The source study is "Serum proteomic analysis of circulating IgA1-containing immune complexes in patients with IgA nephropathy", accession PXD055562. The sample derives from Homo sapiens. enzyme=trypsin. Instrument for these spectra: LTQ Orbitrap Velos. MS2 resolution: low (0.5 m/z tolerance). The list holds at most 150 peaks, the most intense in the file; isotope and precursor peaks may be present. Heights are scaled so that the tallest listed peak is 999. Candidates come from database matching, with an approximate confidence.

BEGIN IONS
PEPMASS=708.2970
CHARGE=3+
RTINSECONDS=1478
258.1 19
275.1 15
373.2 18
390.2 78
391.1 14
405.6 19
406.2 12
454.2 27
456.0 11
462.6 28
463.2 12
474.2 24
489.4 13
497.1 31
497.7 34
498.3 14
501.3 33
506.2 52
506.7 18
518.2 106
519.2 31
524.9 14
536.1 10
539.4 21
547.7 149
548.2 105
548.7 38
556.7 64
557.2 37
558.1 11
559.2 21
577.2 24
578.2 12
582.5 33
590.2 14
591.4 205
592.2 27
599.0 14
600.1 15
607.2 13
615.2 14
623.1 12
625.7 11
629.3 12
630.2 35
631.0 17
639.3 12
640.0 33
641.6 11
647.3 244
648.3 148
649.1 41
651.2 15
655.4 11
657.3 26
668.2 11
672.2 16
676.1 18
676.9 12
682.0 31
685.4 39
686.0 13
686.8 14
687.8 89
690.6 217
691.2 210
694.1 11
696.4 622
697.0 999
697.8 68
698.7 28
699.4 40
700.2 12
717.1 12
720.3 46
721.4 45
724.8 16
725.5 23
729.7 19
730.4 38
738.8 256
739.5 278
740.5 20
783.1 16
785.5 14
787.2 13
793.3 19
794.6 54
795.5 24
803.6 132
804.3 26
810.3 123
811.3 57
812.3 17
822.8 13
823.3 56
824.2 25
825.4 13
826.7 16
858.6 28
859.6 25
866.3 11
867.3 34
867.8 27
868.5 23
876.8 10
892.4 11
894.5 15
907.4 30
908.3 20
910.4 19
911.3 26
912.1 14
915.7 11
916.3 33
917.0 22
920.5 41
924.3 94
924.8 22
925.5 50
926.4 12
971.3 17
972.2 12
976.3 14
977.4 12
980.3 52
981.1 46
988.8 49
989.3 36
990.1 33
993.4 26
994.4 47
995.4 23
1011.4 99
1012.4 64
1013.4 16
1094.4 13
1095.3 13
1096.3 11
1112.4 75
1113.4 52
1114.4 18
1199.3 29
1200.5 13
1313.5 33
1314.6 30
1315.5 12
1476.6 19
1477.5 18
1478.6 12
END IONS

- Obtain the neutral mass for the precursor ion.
  Applying (m/z − 1.00728) × 3 yields 2121.869 Da.

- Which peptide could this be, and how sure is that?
  (pyro)-QDGHLWCSTTSNYEQDQK, confident

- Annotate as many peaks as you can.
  {"390.2": "y(3)", "391.1": "y(3) 13C", "462.6": "y(7)++", "518.2": "y(4)", "519.2": "y(4) 13C", "547.7": "b(10)-H2O++ or y(9)-H2O++", "591.4": "b(11)-H2O++", "630.2": "y(5)-NH3", "647.3": "y(5)", "657.3": "b(12)++", "720.3": "b(6)", "738.8": "b(13)++", "803.6": "b(14)++", "810.3": "y(6)", "811.3": "y(6) 13C", "823.3": "b(7)", "824.2": "b(7) 13C", "867.3": "b(15)++", "907.4": "y(7)-NH3", "908.3": "y(7)-NH3 13C", "920.5": "y(15)++", "924.3": "y(7)", "924.8": "b(16)++", "1011.4": "y(8) or b(9)", "1313.5": "b(12)", "1314.6": "b(12) 13C"}

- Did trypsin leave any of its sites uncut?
  No site was missed.

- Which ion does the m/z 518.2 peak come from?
  The peak at m/z 518.2 is assigned to y(4), which represents the last 4 residues (QDQK), charge 1+.

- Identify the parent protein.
  Fibronectin (FN1, P02751), residues 380 to 397.

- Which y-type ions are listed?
  y3, y4, y5, y6, y7 and y15.